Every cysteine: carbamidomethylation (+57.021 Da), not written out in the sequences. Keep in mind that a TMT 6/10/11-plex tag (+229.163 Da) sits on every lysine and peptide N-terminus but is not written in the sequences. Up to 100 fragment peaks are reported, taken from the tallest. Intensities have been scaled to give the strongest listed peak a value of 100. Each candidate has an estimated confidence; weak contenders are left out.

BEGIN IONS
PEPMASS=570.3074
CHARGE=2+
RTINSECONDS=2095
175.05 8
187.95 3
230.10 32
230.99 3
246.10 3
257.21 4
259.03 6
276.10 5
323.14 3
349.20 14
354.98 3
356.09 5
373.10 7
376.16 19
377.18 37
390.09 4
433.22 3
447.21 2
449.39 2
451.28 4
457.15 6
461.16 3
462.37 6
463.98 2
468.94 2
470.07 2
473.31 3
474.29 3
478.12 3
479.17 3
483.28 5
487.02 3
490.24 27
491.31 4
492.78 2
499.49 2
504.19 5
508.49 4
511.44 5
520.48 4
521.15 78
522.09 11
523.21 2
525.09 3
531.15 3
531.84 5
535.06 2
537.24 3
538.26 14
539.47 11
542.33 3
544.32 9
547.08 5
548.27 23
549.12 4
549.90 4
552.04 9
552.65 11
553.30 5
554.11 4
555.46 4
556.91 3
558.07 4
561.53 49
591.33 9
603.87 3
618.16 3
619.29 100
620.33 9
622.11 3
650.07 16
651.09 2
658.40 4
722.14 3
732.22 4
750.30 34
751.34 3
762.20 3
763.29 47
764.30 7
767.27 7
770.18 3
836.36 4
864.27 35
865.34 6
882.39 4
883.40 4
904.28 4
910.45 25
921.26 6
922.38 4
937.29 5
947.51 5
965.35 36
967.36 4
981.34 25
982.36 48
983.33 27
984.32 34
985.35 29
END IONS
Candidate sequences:
1) FLEMNTR [99%]
Mods: only the fixed ones
Chemical formula: C47[13C]4H83N12[15N]O14S
Precursor error: -0.5 ppm
Explained intensity: 50%
Bonds covered: 6 of 6
Protein match: Propionyl-CoA carboxylase alpha chain, mitochondrial (PCCA, P05165)
Location: 347-353
Order not shown by the fragments: none
Explained peaks: 175.05 y1 | 276.10 y2 | 390.09 y3 | 521.15 y4 | 650.07 y5 | 763.29 y6 | 377.18 b1 | 490.24 b2 | 619.29 b3 | 750.30 b4 | 864.27 b5 | 965.35 b6 | 259.03 y2-NH3 | 349.20 a1 | 591.33 a3 | 561.53 parent-H2O++ | 491.31 b2 13C | 522.09 y4 13C | 620.33 b3 13C | 651.09 y5 13C | 751.34 b4 13C | 764.30 y6 13C | 865.34 b5 13C

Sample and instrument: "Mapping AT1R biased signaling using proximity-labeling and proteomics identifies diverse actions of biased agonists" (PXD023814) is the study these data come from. Organism(s): Homo sapiens. Experimental condition: material: cells (streptavidin-enriched proximity-labeled proteins); genotype: doxycycline-inducible AT1R-APEX overexpression; extract: biotin-streptavidin enrichment; method: TMT multiplexed labeling, Orbitrap. Protein digestion was performed with trypsin. Fragmentation was carried out by CID. Fragments were measured at unit resolution, so match them within 0.5 m/z.